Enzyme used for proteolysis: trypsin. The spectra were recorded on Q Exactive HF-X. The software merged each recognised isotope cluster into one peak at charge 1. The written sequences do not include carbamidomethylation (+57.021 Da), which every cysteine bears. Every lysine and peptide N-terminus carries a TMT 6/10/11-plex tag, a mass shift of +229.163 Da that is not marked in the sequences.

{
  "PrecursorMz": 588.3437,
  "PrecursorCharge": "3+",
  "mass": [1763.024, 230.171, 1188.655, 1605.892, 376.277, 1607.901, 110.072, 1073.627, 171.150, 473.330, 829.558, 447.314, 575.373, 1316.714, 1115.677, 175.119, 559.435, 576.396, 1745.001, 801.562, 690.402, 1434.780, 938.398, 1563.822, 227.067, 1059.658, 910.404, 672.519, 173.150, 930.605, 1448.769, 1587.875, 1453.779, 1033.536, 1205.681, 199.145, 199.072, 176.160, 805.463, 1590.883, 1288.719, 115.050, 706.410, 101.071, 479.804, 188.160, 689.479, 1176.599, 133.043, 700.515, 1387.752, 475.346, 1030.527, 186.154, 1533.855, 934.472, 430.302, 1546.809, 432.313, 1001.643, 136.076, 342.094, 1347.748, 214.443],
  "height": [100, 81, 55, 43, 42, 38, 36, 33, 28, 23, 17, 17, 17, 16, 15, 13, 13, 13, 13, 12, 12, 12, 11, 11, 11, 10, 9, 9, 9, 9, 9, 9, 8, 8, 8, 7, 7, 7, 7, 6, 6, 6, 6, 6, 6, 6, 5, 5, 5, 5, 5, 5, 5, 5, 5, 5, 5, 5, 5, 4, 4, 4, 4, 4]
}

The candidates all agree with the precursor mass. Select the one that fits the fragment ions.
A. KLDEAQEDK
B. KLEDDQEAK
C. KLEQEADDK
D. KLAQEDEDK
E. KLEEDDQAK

E; KLEEDDQAK. Matched ions (b and y): 4 for A, 8 for B, 6 for C, 4 for D and 13 for E.

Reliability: very high
Fragment matches:
Imm-Q 101.071
whole tag 230.171
y_1 376.277
y_2 447.314
b_4²⁺ 479.804
a_1 559.435
y_3 575.373
a_2 672.519
y_4 690.402
b_2 700.515
a_3 801.562
b_3 829.558
y_6 934.472
b_5 1073.627
y_8 1176.599
b_6 1188.655
a_7 1288.719
b_7 1316.714
b_8 1387.752
precursor 1763.024